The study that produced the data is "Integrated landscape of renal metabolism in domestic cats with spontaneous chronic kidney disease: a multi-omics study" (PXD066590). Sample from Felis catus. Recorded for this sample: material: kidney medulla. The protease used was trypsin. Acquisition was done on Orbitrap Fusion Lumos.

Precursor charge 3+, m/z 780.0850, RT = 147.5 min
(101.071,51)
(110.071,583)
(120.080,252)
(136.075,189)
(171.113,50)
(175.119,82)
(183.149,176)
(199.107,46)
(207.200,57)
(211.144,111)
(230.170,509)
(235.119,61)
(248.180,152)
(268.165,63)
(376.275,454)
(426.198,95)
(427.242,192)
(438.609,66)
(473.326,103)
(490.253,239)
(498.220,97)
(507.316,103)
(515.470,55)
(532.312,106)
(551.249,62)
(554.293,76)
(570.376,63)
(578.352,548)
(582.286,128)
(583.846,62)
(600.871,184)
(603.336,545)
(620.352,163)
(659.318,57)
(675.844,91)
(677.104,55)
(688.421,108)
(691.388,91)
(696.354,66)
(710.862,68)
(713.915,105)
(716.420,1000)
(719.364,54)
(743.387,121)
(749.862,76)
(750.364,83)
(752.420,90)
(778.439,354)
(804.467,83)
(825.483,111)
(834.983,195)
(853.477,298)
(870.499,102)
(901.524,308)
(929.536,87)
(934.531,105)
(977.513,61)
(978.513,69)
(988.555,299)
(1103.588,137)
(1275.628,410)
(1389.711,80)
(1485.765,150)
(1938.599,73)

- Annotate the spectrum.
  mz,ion
716.420,b4
110.071,imm(H)
603.336,b3
230.170,cleaved tag
1275.628,y12
901.524,y8
988.555,y9
853.477,b5
120.080,imm(F)
490.253,b2
427.242,b5^2+
183.149,PL-CO internal
620.352,y5
1485.765,y14
1103.588,y10
743.387,y14^2+
825.483,a5
211.144,PL internal
688.421,a4
532.312,b7^2+
498.220,PLGN(deam)D internal
675.844,b10^2+
691.388,y6
804.467,y7
175.119,y1
268.165,PLG internal
235.119,HP internal
719.364,b11^2+
101.071,imm(Q)
171.113,LG internal

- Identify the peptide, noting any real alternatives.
  (tmt)-MELLHPLGN(deam)DSPIAGFLQR, probability 98%

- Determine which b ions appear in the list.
  b2, b3, b4, b5, b7, b10 and b11.

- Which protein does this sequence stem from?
  VOC domain-containing protein (MCEE, A0ABI7X4Y2), residues 101 to 119.